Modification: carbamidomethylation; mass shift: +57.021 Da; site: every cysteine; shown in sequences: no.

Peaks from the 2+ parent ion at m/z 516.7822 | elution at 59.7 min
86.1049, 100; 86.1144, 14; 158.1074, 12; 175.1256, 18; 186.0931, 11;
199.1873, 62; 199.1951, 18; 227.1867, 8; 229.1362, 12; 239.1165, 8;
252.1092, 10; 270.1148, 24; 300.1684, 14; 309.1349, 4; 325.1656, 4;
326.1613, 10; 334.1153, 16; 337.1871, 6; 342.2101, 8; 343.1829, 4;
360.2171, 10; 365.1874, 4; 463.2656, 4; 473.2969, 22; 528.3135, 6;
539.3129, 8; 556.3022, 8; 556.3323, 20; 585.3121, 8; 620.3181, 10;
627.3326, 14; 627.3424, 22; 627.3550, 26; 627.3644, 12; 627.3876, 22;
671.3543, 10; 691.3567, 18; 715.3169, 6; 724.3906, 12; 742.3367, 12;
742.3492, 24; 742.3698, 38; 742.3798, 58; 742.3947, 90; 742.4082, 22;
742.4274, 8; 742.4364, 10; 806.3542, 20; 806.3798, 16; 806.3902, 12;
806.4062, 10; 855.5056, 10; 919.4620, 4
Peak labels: y5+ = 620.3181, y6+ +A = 691.3567, y7+ +D = 806.3798, y8+ +I = 919.4620, y6-CH4SO+ = 627.3550, y7-CH4SO+ = 742.3798
ID: LIDAM(ox)INAR [0.90]
Modified residues: oxidation on M5 | Elemental formula: C43H77N13O14S | Theoretical neutral mass: 1031.5434 Da | Error: +6.3 ppm | Backbone bonds with an ion: 4 of 8 | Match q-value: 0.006 | Precursor neutral mass: 1031.550 Da

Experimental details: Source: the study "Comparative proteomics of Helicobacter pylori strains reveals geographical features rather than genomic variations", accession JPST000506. Experimental condition: organism: Helicobacter pylori. Proteolysis: trypsin.